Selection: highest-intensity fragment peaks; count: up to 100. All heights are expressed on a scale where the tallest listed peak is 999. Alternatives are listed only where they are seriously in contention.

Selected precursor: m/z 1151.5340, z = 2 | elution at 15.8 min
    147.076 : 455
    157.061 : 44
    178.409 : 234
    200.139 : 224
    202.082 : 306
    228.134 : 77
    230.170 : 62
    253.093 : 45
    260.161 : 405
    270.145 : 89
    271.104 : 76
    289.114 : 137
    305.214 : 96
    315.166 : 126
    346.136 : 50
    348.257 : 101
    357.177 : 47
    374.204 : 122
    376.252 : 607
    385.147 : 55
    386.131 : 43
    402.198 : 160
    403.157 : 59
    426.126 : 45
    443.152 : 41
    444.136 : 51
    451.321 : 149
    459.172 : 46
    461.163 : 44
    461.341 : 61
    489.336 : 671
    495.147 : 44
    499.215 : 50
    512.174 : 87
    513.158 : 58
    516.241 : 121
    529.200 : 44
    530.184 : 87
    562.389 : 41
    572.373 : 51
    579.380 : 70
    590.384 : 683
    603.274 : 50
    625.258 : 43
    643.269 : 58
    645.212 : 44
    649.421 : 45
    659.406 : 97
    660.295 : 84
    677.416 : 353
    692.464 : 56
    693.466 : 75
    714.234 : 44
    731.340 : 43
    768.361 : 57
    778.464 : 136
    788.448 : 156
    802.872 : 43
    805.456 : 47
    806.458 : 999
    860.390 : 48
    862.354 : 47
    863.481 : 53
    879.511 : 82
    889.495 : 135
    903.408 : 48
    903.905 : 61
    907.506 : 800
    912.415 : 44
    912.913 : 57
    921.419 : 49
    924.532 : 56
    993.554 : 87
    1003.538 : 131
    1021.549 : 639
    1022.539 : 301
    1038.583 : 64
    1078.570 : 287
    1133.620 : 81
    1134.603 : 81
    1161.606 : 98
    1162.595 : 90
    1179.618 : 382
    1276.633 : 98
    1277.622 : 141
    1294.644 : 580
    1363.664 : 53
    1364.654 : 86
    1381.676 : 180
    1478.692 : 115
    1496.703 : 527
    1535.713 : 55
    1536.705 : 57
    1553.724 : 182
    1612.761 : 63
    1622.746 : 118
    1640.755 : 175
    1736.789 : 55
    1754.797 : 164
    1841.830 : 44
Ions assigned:
y_1 +Q 147.076
y_2 +I 260.161
y_3 +N 374.204
b_1 +(tmtpro)-A 376.252
b_2 +L 489.336
b_3 +T 590.384
b_4 +S 677.416
b_5 +E 806.458
b_6 +T 907.506
b_7 +N 1021.549
b_8 +G 1078.570
b_9 +T 1179.618
b_10 +D 1294.644
b_11 +S 1381.676
b_12 +N(deam) 1496.703
b_13 +G 1553.724
b_14 +S 1640.755
b_15 +N 1754.797
b_16 +S 1841.830
y_3-NH3 357.177
b_3-H2O 572.373
b_4-H2O 659.406
b_5-H2O 788.448
b_6-H2O 889.495
b_7-H2O 1003.538
b_9-H2O 1161.606
b_9-NH3 1162.595
b_10-H2O 1276.633
b_10-NH3 1277.622
b_11-H2O 1363.664
b_11-NH3 1364.654
b_12-H2O 1478.692
b_13-H2O 1535.713
b_13-NH3 1536.705
b_14-H2O 1622.746
b_15-H2O 1736.789
a_1 348.257
a_2 461.341
a_3 562.389
a_4 649.421
a_5 778.464
a_6 879.511
a_7 993.554
a_14 1612.761
int NI-CO 200.139
int SN 202.082
int NI 228.134
int SNS-H2O 271.104
int SNS 289.114
int SNI 315.166
int GSNS 346.136
int SSNI 402.198
int NSSN 403.157
intact tag 305.214
Sequence: (tmtpro)-ALTSETNGTDSN(deam)GSNSSNIQ
Confidence in the match: almost certain, 99%
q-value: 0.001
Source protein: Protein phosphatase 3 catalytic subunit alpha (PPP3CA, Q08209)
Organism: Homo sapiens

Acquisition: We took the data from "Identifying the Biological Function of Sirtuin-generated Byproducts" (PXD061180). The sample originates from Homo sapiens. Sample conditions: strain: HCT116; material: cell lysate; extract: soluble fraction after 48-58 °C heat gradient; multiplexed treatments: water control, O-acetyl-ADP-ribose, ADP-ribose, nicotinamide, NAD, AMP (1 mM each). Digestion enzyme: trypsin. Spectra were acquired by HCD fragmentation; the instrument was Orbitrap Fusion Lumos.